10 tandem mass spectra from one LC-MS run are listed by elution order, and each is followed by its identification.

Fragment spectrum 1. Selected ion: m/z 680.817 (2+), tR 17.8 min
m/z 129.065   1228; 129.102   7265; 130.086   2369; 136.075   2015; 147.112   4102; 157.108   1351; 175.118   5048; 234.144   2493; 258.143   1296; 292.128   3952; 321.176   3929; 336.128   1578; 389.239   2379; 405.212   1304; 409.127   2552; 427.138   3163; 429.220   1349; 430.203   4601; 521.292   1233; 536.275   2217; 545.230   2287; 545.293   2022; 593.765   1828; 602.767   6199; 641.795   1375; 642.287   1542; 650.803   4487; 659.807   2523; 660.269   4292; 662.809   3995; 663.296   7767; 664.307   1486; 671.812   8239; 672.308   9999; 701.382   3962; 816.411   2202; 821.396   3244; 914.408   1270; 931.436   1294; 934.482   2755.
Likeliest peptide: RGTDDDRPSWR
Assignment confidence: almost certain, 99%
Other contenders: none found
Explained peaks: 175.118: y1 +R, 701.382: y5, 816.411: y6 +D, 931.436: y7 +D, 602.767: y10++ +GTD, 430.203: b4, 545.230: b5 +D, 593.765: b10++, 157.108: y1-H2O, 914.408: y7-NH3, 671.812: precursor-H2O++, 672.308: precursor-NH3++

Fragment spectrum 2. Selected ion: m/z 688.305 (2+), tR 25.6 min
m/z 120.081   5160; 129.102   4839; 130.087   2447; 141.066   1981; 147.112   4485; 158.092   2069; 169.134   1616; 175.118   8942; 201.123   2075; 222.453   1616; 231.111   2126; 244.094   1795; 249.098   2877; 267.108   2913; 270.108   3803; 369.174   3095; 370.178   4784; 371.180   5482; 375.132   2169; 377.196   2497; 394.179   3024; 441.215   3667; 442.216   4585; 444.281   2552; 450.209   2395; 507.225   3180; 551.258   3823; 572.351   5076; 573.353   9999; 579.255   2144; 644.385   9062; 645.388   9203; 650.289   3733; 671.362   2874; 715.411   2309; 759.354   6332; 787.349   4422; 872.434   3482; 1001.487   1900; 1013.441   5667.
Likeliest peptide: MDQELAHTSMGR
Assignment confidence: almost certain, 99%
Other contenders: none found
Explained peaks: 175.118: y1 +R, 450.209: y4 +SMG, 551.258: y5 +T, 759.354: y7 +AH, 872.434: y8 +L, 1001.487: y9 +E, 375.132: b3 +MDQ, 1013.441: b9, 507.225: b9++, 158.092: y1-NH3, 371.180: y7-H2O++

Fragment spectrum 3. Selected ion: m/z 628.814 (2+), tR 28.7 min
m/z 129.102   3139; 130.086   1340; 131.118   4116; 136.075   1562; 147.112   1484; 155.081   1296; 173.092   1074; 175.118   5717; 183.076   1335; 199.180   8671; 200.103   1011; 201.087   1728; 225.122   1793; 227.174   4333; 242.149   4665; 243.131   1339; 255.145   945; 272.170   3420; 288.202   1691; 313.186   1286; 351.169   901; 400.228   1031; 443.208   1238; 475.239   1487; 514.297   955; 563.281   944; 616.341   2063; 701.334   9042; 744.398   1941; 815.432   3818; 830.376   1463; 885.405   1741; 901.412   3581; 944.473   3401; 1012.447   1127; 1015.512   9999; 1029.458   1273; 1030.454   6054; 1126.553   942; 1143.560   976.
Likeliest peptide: LLEAEPEYHR
Assignment confidence: almost certain, 99%
Other contenders: none found
Explained peaks: 175.118: y1 +R, 475.239: y3 +YH, 701.334: y5 +PE, 351.169: y5++, 830.376: y6 +E, 901.412: y7 +A, 1030.454: y8 +E, 227.174: b2 +LL, 1012.447: y8-H2O, 199.180: a2, 173.092: int EA-CO, 183.076: int EA-H2O, 201.087: int EA, 225.122: int LE-H2O, 243.131: int LE, 136.075: imm(Y)
Likely also present: LQAEAQAQELR (2+), giving 242.149: b2, 288.202: y2, 313.186: b3, 616.341: y5, 744.398: y6, 815.432: y7, 944.473: y8, 1015.512: y9

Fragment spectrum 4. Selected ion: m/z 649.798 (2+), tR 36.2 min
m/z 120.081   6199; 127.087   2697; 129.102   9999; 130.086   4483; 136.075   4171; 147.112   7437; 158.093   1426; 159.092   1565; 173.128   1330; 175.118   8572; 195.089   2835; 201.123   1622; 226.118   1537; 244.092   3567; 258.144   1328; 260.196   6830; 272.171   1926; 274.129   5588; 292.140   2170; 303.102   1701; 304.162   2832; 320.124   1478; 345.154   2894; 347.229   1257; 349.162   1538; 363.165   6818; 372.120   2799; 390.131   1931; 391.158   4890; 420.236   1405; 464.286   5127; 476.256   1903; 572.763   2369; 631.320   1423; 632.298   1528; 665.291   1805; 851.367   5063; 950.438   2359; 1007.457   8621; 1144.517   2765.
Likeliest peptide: GPHGVWTMEER
Assignment confidence: almost certain, 99%
Other contenders: none found
Explained peaks: 175.118: y1 +R, 304.162: y2 +E, 665.291: y5 +TME, 851.367: y6 +W, 950.438: y7 +V, 1007.457: y8 +G, 1144.517: y9 +H, 572.763: y9++, 292.140: b3 +GPH, 349.162: b4 +G, 158.093: y1-NH3, 274.129: b3-H2O, 127.087: a2, 372.120: int MEE-H2O, 390.131: int MEE, 159.092: imm(W)

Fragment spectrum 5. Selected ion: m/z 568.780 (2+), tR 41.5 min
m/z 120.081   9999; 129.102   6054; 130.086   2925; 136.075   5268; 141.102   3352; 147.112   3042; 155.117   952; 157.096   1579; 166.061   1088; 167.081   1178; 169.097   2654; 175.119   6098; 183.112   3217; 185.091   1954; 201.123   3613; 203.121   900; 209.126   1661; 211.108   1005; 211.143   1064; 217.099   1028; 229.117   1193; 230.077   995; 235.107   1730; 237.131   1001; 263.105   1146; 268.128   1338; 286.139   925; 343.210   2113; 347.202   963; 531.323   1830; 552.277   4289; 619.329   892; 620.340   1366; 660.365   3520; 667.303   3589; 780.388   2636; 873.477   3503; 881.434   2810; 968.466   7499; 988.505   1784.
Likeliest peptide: APSTLDFTER
Assignment confidence: almost certain, 99%
Other contenders: none found
Explained peaks: 175.119: y1 +R, 552.277: y4 +FTE, 667.303: y5 +D, 780.388: y6 +L, 881.434: y7 +T, 968.466: y8 +S, 169.097: b2 +AP, 141.102: a2, 157.096: int PS-CO, 167.081: int PS-H2O, 185.091: int PS, 201.123: int LD-CO, 229.117: int LD, 235.107: int DF-CO, 263.105: int DF, 268.128: int PST-H2O, 286.139: int PST, 120.081: imm(F)

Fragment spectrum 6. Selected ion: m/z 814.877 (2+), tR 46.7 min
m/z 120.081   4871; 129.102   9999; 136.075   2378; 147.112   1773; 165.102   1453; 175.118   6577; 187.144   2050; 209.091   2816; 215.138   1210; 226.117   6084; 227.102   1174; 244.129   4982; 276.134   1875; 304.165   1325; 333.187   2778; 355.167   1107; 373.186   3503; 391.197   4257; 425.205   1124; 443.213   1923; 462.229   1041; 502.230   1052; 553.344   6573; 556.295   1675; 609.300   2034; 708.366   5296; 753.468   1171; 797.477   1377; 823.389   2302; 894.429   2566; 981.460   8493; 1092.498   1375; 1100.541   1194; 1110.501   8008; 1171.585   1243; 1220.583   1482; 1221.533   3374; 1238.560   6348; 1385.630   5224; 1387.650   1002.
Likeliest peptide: DKFQESADVFEASR
Assignment confidence: almost certain, 99%
Other contenders: none found
Explained peaks: 175.118: y1 +R, 333.187: y3 +AS, 462.229: y4 +E, 609.300: y5 +F, 708.366: y6 +V, 823.389: y7 +D, 894.429: y8 +A, 981.460: y9 +S, 1110.501: y10 +E, 1238.560: y11 +Q, 1385.630: y12 +F, 244.129: b2 +DK, 391.197: b3 +F, 1092.498: y10-H2O, 1221.533: y11-NH3, 226.117: b2-H2O, 227.102: b2-NH3, 373.186: b3-H2O, 502.230: b4-NH3, 276.134: int FQ, 120.081: imm(F)

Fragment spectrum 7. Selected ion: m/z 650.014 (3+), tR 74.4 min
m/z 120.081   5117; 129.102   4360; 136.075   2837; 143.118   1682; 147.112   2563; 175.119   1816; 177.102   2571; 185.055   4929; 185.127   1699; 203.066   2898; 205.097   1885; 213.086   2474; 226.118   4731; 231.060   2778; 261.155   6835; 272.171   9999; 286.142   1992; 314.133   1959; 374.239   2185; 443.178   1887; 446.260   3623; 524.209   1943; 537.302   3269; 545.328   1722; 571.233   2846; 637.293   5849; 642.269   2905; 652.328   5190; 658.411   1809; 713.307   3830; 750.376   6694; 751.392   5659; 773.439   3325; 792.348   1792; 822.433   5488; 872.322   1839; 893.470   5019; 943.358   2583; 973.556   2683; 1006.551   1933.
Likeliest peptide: AEEGHLIPQSLDLVGLEK
Assignment confidence: almost certain, 99%
Other contenders: none found
Explained peaks: 147.112: y1 +K, 446.260: y4 +GLE, 545.328: y5 +V, 658.411: y6 +L, 773.439: y7 +D, 973.556: y9 +SL, 524.209: b5, 637.293: b6 +L, 750.376: b7 +I, 129.102: y1-H2O

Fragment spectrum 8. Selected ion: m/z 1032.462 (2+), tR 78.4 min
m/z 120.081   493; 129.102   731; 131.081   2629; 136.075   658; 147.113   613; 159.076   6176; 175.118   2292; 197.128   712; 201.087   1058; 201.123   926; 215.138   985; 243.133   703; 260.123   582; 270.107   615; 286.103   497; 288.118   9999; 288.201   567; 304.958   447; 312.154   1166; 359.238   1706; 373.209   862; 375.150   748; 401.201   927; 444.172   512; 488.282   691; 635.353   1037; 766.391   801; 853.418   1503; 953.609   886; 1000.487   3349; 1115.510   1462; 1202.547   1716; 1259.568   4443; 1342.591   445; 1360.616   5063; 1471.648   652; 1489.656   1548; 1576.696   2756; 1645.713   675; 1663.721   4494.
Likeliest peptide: SAEISSETGSDFSMFEALR
Assignment confidence: almost certain, 99%
Other contenders: none found
Explained peaks: 175.118: y1 +R, 288.201: y2 +L, 359.238: y3 +A, 488.282: y4 +E, 635.353: y5 +F, 766.391: y6 +M, 853.418: y7 +S, 1000.487: y8 +F, 1115.510: y9 +D, 1202.547: y10 +S, 1259.568: y11 +G, 1360.616: y12 +T, 1489.656: y13 +E, 1576.696: y14 +S, 1663.721: y15 +S, 159.076: b2 +SA, 288.118: b3 +E, 401.201: b4 +I, 1471.648: y13-H2O, 1645.713: y15-H2O, 270.107: b3-H2O, 131.081: a2, 260.123: a3, 373.209: a4, 201.087: int AE, 201.123: int IS, 215.138: int EI-CO, 243.133: int EI, 375.150: int SETG, 120.081: imm(F)

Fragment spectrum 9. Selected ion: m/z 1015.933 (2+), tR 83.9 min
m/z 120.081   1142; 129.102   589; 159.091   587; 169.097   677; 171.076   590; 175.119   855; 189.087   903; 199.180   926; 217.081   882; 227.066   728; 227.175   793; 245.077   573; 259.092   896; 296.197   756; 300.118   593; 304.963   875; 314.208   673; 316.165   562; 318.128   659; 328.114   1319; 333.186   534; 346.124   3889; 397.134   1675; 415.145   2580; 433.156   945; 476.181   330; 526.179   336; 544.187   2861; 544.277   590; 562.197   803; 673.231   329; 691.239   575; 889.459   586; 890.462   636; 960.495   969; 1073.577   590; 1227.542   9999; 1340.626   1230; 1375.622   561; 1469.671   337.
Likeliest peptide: [Acetyl]-SDTSEEIPNFEEMFASR
Assignment confidence: almost certain, 99%
Other contenders: none found
Explained peaks: 175.119: y1 +R, 333.186: y3 +AS, 1227.542: y10, 1340.626: y11 +I, 1469.671: y12 +E, 245.077: b2 +[Acetyl]-SD, 346.124: b3 +T, 433.156: b4 +S, 562.197: b5 +E, 691.239: b6 +E, 227.066: b2-H2O, 328.114: b3-H2O, 415.145: b4-H2O, 544.187: b5-H2O, 673.231: b6-H2O, 217.081: a2, 318.128: a3, 171.076: int TS-H2O, 189.087: int TS, 259.092: int EE, 120.081: imm(F)

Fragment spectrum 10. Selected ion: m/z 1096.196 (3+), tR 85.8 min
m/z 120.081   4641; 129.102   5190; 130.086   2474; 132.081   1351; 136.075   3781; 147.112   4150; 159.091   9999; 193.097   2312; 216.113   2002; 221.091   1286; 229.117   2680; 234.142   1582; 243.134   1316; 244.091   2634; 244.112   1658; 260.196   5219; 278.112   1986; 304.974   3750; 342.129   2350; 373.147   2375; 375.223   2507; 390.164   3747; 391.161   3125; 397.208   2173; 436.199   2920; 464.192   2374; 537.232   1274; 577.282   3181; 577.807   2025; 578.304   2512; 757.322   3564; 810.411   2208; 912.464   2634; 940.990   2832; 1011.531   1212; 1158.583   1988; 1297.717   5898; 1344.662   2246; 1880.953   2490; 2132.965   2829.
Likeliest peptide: GYGWLLEVEDEDPEDNKPLLEELDIDLK
Assignment confidence: highly likely, 90%
Other contenders: none found
Explained peaks: 147.112: y1 +K, 260.196: y2 +L, 375.223: y3 +D, 1297.717: y11, 940.990: y16++, 221.091: b2 +GY, 278.112: b3 +G, 464.192: b4 +W, 577.282: b5 +L, 129.102: y1-H2O, 130.086: y1-NH3, 193.097: a2, 436.199: a4, 229.117: int EV, 243.134: int LE, 342.129: int EDP, 136.075: imm(Y), 159.091: imm(W)

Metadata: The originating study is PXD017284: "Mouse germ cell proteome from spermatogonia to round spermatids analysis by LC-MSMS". The sample is from Mus musculus. Conditions of this sample: material: male germ cells; fraction: fraction 1. Protease used: trypsin. Instrument = Q Exactive HF; fragmentation = HCD.